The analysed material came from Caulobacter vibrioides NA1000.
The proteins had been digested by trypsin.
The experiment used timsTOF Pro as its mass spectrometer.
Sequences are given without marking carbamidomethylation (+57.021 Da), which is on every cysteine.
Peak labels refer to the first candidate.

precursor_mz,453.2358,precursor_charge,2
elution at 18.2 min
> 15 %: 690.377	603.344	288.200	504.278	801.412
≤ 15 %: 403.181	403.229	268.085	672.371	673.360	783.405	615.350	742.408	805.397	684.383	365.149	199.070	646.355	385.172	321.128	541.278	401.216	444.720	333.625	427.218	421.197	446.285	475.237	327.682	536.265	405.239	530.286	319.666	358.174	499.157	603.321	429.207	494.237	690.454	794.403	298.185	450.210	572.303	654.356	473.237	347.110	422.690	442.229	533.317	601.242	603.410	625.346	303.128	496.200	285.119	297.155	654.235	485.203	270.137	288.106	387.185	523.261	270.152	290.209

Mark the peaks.
199.070 b2-NH3, 285.119 b3-H2O, 288.200 y2, 303.128 b3, 385.172 b4-NH3, 403.181 int(SVTD), 403.229 y3, 444.720 precursor-NH3^2, 504.278 y4, 601.242 b6-NH3, 603.344 y5, 672.371 y6-H2O, 673.360 y6-NH3, 690.377 y6, 801.412 y7-NH3

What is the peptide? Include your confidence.
SQSVTDIR
Assignment confidence: 0.99

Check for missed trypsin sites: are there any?
The peptide contains none.

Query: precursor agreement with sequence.
Using the theoretical m/z of 453.2380, one obtains an error of -4.8 ppm.